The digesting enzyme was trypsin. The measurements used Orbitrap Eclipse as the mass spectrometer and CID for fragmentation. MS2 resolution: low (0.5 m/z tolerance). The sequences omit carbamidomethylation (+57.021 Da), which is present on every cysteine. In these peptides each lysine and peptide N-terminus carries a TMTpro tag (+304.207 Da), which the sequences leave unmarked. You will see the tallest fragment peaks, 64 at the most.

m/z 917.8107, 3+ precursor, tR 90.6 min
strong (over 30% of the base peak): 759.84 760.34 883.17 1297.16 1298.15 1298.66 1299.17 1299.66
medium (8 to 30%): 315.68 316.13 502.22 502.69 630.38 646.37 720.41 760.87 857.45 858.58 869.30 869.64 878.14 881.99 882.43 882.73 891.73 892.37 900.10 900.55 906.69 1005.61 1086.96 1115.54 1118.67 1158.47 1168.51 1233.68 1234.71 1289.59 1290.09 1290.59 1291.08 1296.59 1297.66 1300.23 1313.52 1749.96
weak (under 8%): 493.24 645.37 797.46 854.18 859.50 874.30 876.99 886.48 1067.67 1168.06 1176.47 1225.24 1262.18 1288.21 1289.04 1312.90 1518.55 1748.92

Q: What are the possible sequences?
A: INNIVFLDTELGDEEDVAERR - high

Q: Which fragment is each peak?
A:
mz,ion
630.38,y_5
315.68,y_5²⁺
502.22,y_8²⁺
1518.55,y_13
760.34,y_13²⁺
1168.06,y_20²⁺
646.37,b_3
858.58,b_5
1005.61,b_6
1233.68,b_8
1748.92,b_13
1289.59,b_20²⁺
857.45,y_7-NH3
1118.67,b_7 or y_9
1158.47,y_10-NH3 or y_20-H2O²⁺
859.50,b_5 13C
1234.71,b_8 13C